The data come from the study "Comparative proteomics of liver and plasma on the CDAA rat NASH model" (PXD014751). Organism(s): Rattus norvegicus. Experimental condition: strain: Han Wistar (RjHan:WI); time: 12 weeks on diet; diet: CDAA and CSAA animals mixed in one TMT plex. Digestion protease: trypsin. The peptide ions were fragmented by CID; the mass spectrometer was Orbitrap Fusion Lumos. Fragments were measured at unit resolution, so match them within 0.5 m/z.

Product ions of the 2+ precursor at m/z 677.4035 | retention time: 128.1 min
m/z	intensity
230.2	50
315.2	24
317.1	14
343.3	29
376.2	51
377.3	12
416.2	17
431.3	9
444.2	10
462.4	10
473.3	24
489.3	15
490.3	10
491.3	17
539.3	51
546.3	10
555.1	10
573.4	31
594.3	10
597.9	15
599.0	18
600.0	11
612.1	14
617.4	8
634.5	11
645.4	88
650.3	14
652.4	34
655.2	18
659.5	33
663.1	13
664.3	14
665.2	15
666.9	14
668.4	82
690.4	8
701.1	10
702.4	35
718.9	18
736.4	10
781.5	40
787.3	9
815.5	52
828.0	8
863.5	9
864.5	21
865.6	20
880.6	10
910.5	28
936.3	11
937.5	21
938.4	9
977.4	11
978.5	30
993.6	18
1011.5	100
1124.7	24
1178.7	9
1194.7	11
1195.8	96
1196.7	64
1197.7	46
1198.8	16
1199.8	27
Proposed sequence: [+229.1629]-ITEEIYK[+229.1629] (99%)
PTMs: a TMT 6/10/11-plex tag on the N-terminus and a TMT 6/10/11-plex tag on K7
Monoisotopic mass: 1352.7957 Da
Error: -2.4 ppm
Intensity explained: 40%
Bond coverage: 6 of 6
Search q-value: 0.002
Stretches of unproven order: none
Assignments:
ion	m/z
a1	315.2
b1	343.3
y1	376.2
y1 isotope	377.3
a2	416.2
b2	444.2
y2	539.3
b3	573.4
y3-H2O	634.5
y3	652.4
p-H2O^2	668.4
b4	702.4
y4	781.5
b5	815.5
y5	910.5
b6	978.5
y6	1011.5